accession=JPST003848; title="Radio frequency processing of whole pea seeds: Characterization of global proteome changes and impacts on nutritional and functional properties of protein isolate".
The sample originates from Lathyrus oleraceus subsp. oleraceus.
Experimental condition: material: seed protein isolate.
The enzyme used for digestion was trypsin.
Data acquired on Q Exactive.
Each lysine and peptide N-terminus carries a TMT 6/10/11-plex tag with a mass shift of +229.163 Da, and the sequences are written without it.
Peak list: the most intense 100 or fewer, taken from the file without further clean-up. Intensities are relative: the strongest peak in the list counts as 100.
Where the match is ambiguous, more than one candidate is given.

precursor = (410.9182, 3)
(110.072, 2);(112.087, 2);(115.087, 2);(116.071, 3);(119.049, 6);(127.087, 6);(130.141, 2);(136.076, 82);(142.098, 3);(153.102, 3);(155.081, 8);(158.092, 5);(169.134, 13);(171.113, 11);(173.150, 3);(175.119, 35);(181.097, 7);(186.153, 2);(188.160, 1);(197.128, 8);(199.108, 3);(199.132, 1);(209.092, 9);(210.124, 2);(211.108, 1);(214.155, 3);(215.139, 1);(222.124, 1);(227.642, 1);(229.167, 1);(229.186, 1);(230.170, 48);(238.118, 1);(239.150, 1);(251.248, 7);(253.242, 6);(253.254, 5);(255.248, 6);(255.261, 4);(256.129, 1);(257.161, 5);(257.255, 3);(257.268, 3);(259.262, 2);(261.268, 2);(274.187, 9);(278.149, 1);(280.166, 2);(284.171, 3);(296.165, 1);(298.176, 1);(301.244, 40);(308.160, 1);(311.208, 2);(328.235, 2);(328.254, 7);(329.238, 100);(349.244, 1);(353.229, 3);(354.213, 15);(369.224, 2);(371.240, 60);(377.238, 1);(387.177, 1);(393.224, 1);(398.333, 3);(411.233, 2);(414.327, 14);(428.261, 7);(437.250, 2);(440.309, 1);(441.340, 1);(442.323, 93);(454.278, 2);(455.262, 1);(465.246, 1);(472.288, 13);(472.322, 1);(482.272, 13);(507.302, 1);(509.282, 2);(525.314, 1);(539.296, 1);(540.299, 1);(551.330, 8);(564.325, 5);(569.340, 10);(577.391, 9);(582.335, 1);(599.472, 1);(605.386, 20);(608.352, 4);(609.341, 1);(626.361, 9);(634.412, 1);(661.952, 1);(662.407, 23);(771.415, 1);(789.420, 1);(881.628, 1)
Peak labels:
m/z 175.119: y1
m/z 274.187: y2
m/z 371.240: y3
m/z 472.288: y4
m/z 569.340: y5
m/z 626.361: y6
m/z 789.420: y7
m/z 329.238: b1
m/z 442.323: b2
m/z 605.386: b3
m/z 662.407: b4
m/z 158.092: y1-NH3
m/z 257.161: y2-NH3
m/z 353.229: y3-H2O
m/z 354.213: y3-NH3
m/z 454.278: y4-H2O
m/z 455.262: y4-NH3
m/z 227.642: y4-H2O++
m/z 551.330: y5-H2O
m/z 608.352: y6-H2O
m/z 609.341: y6-NH3
m/z 771.415: y7-H2O
m/z 301.244: a1
m/z 414.327: a2
m/z 577.391: a3
m/z 634.412: a4
m/z 127.087: GP-CO internal
m/z 155.081: GP internal
m/z 169.134: PV-CO internal
m/z 171.113: PT-CO internal
m/z 181.097: PT-H2O internal
m/z 197.128: PV internal
m/z 199.108: PT internal
m/z 238.118: GPT-H2O internal
m/z 256.129: GPT internal
m/z 280.166: TPV-H2O internal
m/z 298.176: TPV internal
m/z 112.087: imm. R-NH3
m/z 136.076: imm. Y
m/z 230.170: cleaved tag
m/z 130.141: reporter ion
Best hit: VLYGPTPVR
Probability correct: 99%
Alternatives: none found
Mods: only the fixed ones | Calculated monoisotopic mass: 1229.7335 Da | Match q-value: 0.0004 | Precursor neutral mass: 1229.733 Da